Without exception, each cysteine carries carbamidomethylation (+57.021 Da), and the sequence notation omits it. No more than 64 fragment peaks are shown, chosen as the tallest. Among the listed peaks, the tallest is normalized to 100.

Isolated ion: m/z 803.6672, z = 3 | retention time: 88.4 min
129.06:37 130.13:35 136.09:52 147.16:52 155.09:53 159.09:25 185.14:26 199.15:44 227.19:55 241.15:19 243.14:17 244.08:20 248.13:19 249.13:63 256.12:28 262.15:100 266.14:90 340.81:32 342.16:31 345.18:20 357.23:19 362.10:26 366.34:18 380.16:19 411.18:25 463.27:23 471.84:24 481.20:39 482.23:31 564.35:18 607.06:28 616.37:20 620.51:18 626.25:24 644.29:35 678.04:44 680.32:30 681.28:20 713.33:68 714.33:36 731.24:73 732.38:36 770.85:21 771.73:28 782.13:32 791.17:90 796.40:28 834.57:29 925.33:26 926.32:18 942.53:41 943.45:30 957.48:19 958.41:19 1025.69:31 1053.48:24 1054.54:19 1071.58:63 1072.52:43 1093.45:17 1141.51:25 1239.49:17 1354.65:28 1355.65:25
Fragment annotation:
147.16 y_1
262.15 y_2
680.32 y_5
340.81 y_5++
942.53 y_7
471.84 y_7++
1071.58 y_8
266.14 b_2
380.16 b_3
481.20 b_4
241.15 b_4++
644.29 b_5
731.24 b_6
366.34 b_6++
957.48 b_8
1239.49 b_10
129.06 y_1-H2O
244.08 y_2-H2O
925.33 y_7-NH3
1053.48 y_8-H2O
1354.65 y_11-H3PO4
834.57 y_14-H3PO4++
248.13 b_2-H2O
249.13 b_2-NH3
362.10 b_3-H2O
463.27 b_4-H2O
626.25 b_5-H2O
713.33 b_6-H2O
1141.51 b_10-H3PO4
1025.69 b_17-H3PO4++
620.51 b_10++ or y_10-H3PO4++
791.17 y_12++ or y_13-H3PO4++
136.09 Y immonium
714.33 b_6-H2O 13C
732.38 b_6 13C
926.32 y_7-NH3 13C
1054.54 y_8-H2O 13C
1355.65 y_11-H3PO4 13C
Best match: HQNTYSPEDS(ph)VEFDRFDDK (very strong, 98%)
Modified residues: phosphorylation on S10; Calculated mass: 2407.9594 Da; Mass error: +8.4 ppm; Matched intensity: 65%; Cleavages seen: 12 of 18; Observed mass: 2407.980 Da

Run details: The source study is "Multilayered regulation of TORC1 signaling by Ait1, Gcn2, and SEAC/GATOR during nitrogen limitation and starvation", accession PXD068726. The biological source of the sample is Saccharomyces cerevisiae. The digestion used trypsin. Spectra from Orbitrap Fusion Lumos. Fragment m/z values are accurate only to about 0.5.